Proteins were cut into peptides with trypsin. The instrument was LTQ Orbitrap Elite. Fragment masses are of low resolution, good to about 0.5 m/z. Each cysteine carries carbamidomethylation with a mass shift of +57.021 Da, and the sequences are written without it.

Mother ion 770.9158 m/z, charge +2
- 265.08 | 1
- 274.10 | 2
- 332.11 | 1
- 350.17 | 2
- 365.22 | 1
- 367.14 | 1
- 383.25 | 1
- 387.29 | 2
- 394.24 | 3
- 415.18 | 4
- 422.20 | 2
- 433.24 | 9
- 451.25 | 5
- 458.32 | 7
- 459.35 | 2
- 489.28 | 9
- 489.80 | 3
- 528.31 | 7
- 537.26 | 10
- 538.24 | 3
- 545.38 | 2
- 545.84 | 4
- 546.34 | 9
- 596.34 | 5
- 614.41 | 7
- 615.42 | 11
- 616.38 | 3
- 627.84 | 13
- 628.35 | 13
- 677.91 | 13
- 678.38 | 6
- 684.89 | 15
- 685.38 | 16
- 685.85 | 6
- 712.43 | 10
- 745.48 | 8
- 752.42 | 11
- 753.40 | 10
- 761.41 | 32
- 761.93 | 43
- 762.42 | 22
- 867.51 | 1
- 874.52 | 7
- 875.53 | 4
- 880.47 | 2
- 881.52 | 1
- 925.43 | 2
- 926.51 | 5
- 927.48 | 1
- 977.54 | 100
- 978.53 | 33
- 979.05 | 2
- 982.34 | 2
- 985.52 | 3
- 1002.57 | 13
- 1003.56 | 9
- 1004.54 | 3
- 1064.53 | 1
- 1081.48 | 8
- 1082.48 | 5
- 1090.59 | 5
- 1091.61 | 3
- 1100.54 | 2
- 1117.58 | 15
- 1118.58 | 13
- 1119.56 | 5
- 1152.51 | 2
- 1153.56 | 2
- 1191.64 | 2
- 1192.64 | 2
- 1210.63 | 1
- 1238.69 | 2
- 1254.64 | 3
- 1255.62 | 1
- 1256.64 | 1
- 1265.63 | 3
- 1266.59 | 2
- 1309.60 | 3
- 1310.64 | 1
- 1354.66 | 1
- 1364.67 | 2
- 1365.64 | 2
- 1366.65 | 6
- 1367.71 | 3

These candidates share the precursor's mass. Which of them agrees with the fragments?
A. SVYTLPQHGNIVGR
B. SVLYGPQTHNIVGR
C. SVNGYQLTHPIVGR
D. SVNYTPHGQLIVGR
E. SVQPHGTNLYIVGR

A
Matched ions (b and y): 17 for A, 6 for B, 7 for C, 7 for D and 5 for E.

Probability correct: 99%
Ion assignments: 433.24 is b4-H2O; 451.25 is b4; 489.28 is y9²⁺; 545.84 is y10²⁺; 546.34 is b5-H2O; 596.34 is y11²⁺; 615.42 is y6; 616.38 is y6 M+1; 677.91 is y12²⁺; 752.42 is y7; 761.93 is prec-H2O²⁺; 880.47 is y8; 881.52 is y8 M+1; 926.51 is b8; 927.48 is b8 M+1; 977.54 is y9; 978.53 is y9 M+1; 1090.59 is y10; 1091.61 is y10 M+1; 1191.64 is y11; 1210.63 is b11; 1309.60 is b12; 1310.64 is b12 M+1; 1366.65 is b13; 1367.71 is b13 M+1